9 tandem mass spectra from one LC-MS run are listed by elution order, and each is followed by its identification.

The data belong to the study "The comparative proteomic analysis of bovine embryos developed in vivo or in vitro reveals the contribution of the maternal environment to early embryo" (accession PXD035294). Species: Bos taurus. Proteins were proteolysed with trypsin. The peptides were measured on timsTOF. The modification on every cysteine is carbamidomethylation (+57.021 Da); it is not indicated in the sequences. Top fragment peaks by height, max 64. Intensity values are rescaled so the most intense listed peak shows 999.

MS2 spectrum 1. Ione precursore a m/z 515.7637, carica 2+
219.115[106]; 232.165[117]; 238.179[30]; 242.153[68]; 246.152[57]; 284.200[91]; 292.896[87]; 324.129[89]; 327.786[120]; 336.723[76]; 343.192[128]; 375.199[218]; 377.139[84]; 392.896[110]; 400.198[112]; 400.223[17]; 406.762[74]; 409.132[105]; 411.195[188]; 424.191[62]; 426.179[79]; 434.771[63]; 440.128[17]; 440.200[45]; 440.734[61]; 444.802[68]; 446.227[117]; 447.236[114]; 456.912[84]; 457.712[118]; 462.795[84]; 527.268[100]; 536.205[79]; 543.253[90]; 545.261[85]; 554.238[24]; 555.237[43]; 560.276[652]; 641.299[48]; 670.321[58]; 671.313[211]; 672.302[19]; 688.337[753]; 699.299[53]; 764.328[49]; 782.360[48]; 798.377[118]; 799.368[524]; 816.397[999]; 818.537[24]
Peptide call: TLQQNAEAR - 99%
Molecular formula: C41H71N15O16
Fragment assignments: 246.152 is y2; 375.199 is y3; 446.227 is y4; 560.276 is y5; 688.337 is y6; 816.397 is y7; 343.192 is b3; 543.253 is y5-NH3; 670.321 is y6-H2O; 671.313 is y6-NH3; 798.377 is y7-H2O; 799.368 is y7-NH3

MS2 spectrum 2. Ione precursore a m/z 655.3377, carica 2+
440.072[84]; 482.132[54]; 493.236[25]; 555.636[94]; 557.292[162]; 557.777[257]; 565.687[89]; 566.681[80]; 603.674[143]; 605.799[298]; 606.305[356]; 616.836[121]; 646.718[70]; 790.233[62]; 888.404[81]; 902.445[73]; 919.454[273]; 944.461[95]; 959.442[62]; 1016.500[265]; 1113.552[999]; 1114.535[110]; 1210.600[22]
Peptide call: VPPPPSQSQGTSK - 90%
Molecular formula: C56H92N16O20
Fragment assignments: 919.454 is y9; 1016.500 is y10; 1113.552 is y11; 1210.600 is y12; 605.799 is y12++; 606.305 is y12++ iso1

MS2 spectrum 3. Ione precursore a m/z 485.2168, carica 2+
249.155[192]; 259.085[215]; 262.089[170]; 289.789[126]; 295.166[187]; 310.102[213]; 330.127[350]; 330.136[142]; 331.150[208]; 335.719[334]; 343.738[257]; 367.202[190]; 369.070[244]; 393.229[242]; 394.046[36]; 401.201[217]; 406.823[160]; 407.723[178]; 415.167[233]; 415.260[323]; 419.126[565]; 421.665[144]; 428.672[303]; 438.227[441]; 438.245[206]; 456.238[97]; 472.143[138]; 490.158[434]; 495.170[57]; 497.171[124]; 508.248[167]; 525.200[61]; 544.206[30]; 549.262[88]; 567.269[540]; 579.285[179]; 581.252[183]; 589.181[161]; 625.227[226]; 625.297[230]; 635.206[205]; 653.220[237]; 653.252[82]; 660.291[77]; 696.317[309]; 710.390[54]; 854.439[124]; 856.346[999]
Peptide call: ICEEAYGK - 99%
Molecular formula: C41H64N10O15S
Fragment assignments: 367.202 is y3; 438.227 is y4; 567.269 is y5; 696.317 is y6; 856.346 is y7; 428.672 is y7++; 549.262 is y5-H2O; 330.127 is internal EEA; 490.158 is internal CEEA

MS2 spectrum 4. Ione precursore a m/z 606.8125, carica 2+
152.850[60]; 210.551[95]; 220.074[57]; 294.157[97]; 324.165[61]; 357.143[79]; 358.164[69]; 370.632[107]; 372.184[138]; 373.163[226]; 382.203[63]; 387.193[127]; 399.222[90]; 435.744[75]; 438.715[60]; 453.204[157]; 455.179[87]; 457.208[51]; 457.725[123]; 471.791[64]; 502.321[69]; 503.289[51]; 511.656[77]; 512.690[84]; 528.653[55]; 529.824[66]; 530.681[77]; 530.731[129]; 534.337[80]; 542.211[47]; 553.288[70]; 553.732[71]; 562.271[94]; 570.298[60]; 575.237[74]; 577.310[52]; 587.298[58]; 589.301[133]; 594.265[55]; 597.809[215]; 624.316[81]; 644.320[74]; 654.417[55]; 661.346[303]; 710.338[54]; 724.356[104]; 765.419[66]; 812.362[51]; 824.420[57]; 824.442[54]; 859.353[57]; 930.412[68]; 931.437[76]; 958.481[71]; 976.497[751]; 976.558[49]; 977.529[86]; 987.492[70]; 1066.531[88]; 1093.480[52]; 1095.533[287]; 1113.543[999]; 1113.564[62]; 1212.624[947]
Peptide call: VHSEVASLQDK - 99%
Molecular formula: C51H85N15O19
Fragment assignments: 503.289 is y4; 661.346 is y6; 976.497 is y9; 1113.543 is y10; 324.165 is b3; 453.204 is b4; 710.338 is b7; 1066.531 is b10; 372.184 is y3-H2O; 373.163 is y3-NH3; 644.320 is y6-NH3; 958.481 is y9-H2O; 1095.533 is y10-H2O; 597.809 is prec-H2O++

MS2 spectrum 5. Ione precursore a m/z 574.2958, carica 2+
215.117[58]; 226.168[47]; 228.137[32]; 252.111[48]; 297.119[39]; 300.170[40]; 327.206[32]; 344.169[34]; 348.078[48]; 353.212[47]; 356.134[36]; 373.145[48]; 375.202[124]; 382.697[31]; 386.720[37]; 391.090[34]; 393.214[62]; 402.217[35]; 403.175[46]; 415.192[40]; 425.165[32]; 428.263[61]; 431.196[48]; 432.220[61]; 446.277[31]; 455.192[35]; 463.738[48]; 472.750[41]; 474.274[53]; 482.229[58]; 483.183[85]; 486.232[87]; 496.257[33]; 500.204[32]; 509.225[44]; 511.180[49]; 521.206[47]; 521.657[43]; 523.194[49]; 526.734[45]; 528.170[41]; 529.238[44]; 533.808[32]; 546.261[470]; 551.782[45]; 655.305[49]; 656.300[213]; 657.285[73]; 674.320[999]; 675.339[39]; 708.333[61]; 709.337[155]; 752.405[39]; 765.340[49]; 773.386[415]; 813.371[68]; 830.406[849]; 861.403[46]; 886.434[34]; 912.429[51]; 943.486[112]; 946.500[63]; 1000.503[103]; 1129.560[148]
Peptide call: FGLGVQNEAGR - 99%
Molecular formula: C49H78N16O16
Fragment assignments: 432.220 is y4; 546.261 is y5; 674.320 is y6; 773.386 is y7; 830.406 is y8; 943.486 is y9; 1000.503 is y10; 375.202 is b4; 474.274 is b5; 215.117 is y2-NH3; 415.192 is y4-NH3; 529.238 is y5-NH3; 656.300 is y6-H2O; 657.285 is y6-NH3; 813.371 is y8-NH3; 463.738 is y9-NH3++; 300.170 is b3-H2O; 446.277 is a5

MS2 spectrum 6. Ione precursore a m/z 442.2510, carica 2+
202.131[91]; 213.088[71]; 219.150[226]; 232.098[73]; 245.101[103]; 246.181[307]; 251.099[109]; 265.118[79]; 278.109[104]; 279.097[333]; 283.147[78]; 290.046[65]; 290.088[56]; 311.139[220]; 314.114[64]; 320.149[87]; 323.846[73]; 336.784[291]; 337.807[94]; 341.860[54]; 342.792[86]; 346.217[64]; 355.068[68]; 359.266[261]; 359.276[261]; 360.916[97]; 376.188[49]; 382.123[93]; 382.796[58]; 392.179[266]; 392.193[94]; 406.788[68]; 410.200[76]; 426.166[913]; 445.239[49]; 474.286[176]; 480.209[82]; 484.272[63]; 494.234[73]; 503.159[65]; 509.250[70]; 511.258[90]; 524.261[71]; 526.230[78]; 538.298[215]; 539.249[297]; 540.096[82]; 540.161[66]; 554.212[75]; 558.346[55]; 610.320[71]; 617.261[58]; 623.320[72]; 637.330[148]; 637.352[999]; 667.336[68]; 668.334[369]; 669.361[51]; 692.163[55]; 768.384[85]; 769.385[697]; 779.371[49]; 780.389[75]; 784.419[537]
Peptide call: VFYDLVK - 99%
Molecular formula: C44H66N8O11
Fragment assignments: 246.181 is y2; 359.266 is y3; 474.286 is y4; 637.352 is y5; 784.419 is y6; 410.200 is b3; 392.193 is b3-H2O; 219.150 is a2; 392.179 is internal YDL; 426.166 is internal FYD; 539.249 is internal FYDL

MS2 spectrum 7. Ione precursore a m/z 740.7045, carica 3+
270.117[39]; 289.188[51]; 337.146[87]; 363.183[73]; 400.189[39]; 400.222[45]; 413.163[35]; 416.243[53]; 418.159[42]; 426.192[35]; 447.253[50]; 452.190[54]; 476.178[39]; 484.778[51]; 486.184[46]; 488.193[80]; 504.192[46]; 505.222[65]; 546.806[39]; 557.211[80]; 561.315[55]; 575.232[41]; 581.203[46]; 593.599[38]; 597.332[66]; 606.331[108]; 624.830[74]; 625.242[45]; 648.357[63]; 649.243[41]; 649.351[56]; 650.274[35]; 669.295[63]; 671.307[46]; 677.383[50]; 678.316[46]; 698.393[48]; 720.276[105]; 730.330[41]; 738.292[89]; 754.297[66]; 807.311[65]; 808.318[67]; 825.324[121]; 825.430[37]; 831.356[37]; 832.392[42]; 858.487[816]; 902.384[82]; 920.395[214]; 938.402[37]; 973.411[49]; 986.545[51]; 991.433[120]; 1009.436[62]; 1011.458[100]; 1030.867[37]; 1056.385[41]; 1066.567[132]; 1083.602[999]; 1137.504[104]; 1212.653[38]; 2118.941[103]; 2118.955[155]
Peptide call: ASEEASYSLAQPQPLSVVSEK - 99%
Molecular formula: C96H154N24O36
Fragment assignments: 363.183 is y3; 561.315 is y5; 648.357 is y6; 858.487 is y8; 986.545 is y9; 1083.602 is y10; 606.331 is y11++; 698.393 is y13++; 488.193 is b5; 575.232 is b6; 738.292 is b7; 825.324 is b8; 938.402 is b9; 1009.436 is b10; 1137.504 is b11; 484.778 is y9-H2O++; 1066.567 is y10-NH3; 597.332 is y11-H2O++; 557.211 is b6-H2O; 720.276 is b7-H2O; 807.311 is b8-H2O; 920.395 is b9-H2O; 991.433 is b10-H2O; 808.318 is b8-H2O iso1

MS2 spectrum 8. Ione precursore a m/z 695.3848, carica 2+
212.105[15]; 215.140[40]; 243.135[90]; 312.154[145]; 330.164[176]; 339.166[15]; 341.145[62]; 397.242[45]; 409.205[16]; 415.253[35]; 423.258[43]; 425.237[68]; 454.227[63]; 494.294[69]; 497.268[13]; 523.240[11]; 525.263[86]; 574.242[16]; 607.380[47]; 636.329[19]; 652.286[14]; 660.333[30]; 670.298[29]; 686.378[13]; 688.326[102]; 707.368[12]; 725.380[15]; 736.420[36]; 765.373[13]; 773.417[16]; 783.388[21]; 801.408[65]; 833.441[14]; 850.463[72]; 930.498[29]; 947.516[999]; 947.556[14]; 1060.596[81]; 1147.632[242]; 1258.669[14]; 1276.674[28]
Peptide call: LESLPNEIAYLK - 99%
Molecular formula: C64H104N14O20
Fragment assignments: 423.258 is y3; 494.294 is y4; 607.380 is y5; 736.420 is y6; 850.463 is y7; 947.516 is y8; 1060.596 is y9; 1147.632 is y10; 1276.674 is y11; 243.135 is b2; 330.164 is b3; 783.388 is b7; 833.441 is y7-NH3; 930.498 is y8-NH3; 1258.669 is y11-H2O; 312.154 is b3-H2O; 425.237 is b4-H2O; 636.329 is b6-H2O; 765.373 is b7-H2O; 215.140 is a2; 686.378 is prec-H2O++; 341.145 is internal PNE; 454.227 is internal LPNE; 525.263 is internal PNEIA; 688.326 is internal PNEIAY

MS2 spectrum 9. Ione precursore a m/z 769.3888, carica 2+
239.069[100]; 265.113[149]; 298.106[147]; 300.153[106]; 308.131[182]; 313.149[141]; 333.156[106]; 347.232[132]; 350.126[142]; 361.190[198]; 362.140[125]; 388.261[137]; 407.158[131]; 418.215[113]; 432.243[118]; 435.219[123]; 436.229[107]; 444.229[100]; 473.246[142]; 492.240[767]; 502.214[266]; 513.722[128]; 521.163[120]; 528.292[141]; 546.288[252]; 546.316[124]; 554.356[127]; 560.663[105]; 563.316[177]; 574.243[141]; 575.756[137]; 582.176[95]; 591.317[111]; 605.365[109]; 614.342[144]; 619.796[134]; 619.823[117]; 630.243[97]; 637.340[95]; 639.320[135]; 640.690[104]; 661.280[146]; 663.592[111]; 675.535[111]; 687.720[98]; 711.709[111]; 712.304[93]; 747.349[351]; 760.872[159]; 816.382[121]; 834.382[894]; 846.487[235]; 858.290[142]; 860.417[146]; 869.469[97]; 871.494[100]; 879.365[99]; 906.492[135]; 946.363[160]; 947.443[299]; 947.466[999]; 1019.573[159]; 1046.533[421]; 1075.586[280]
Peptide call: YTLNVLSDLGEGEK - 90%
Molecular formula: C67H108N16O25
Fragment assignments: 747.349 is y7; 834.382 is y8; 947.466 is y9; 1046.533 is y10; 637.340 is y12++; 492.240 is b4; 591.317 is b5; 502.214 is y5-NH3; 563.316 is a5; 760.872 is prec-NH3++; 300.153 is internal LGE